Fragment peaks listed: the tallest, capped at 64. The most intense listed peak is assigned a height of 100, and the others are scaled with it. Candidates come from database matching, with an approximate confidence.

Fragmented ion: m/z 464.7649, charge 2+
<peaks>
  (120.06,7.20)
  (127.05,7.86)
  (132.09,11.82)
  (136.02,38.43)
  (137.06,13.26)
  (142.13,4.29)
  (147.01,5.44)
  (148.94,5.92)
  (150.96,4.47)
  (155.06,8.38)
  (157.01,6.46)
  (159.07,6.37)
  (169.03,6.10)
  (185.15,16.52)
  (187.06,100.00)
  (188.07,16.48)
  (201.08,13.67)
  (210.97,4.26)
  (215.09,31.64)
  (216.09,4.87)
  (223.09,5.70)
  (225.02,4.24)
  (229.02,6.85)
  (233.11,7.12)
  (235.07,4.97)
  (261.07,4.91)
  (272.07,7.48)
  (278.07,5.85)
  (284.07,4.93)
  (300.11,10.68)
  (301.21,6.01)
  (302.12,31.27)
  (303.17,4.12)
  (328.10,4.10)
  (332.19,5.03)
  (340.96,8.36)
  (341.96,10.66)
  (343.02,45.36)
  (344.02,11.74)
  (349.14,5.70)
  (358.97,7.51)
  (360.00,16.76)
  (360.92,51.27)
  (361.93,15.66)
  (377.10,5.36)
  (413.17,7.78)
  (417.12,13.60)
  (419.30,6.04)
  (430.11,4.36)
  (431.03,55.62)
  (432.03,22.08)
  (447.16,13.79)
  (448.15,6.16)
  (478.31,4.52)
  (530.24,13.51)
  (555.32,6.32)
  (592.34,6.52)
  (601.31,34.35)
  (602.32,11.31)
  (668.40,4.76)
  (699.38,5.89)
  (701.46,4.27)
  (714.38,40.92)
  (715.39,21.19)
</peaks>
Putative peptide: DVIALDFK[Label:13C(6)15N(2)] (confidence 0.99)
Modifications: a heavy SILAC label on K8
Theoretical neutral mass: 927.5157 Da
Mass error: -0.5 ppm
Bonds covered: 6 of 7
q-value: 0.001
Protein match: Protein FMP52, mitochondrial (FMP52, P40008)
Protein's organism: Saccharomyces cerevisiae
Peak identities:
<peaks>
  (120.06,7.20) imm F
  (127.05,7.86) none
  (132.09,11.82) none
  (136.02,38.43) none
  (137.06,13.26) none
  (142.13,4.29) none
  (147.01,5.44) none
  (148.94,5.92) none
  (150.96,4.47) none
  (155.06,8.38) y1
  (157.01,6.46) none
  (159.07,6.37) none
  (169.03,6.10) none
  (185.15,16.52) none
  (187.06,100.00) a2
  (188.07,16.48) none
  (201.08,13.67) none
  (210.97,4.26) none
  (215.09,31.64) b2
  (216.09,4.87) none
  (223.09,5.70) none
  (225.02,4.24) none
  (229.02,6.85) none
  (233.11,7.12) none
  (235.07,4.97) none
  (261.07,4.91) none
  (272.07,7.48) none
  (278.07,5.85) none
  (284.07,4.93) none
  (300.11,10.68) a3
  (301.21,6.01) none
  (302.12,31.27) y2
  (303.17,4.12) none
  (328.10,4.10) b3
  (332.19,5.03) none
  (340.96,8.36) none
  (341.96,10.66) none
  (343.02,45.36) none
  (344.02,11.74) none
  (349.14,5.70) none
  (358.97,7.51) none
  (360.00,16.76) none
  (360.92,51.27) none
  (361.93,15.66) none
  (377.10,5.36) none
  (413.17,7.78) none
  (417.12,13.60) y3
  (419.30,6.04) none
  (430.11,4.36) none
  (431.03,55.62) none
  (432.03,22.08) none
  (447.16,13.79) none
  (448.15,6.16) none
  (478.31,4.52) none
  (530.24,13.51) y4
  (555.32,6.32) none
  (592.34,6.52) none
  (601.31,34.35) y5
  (602.32,11.31) y5 iso1
  (668.40,4.76) none
  (699.38,5.89) none
  (701.46,4.27) none
  (714.38,40.92) y6
  (715.39,21.19) y6 iso1
</peaks>

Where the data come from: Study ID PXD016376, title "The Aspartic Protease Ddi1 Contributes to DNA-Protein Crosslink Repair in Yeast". The sample originates from Saccharomyces cerevisiae. Sample details: material: chromatin fraction. Digest: trypsin. Acquisition details: instrument Orbitrap Fusion, fragmentation HCD. Fragment masses are of low resolution, good to about 0.5 m/z.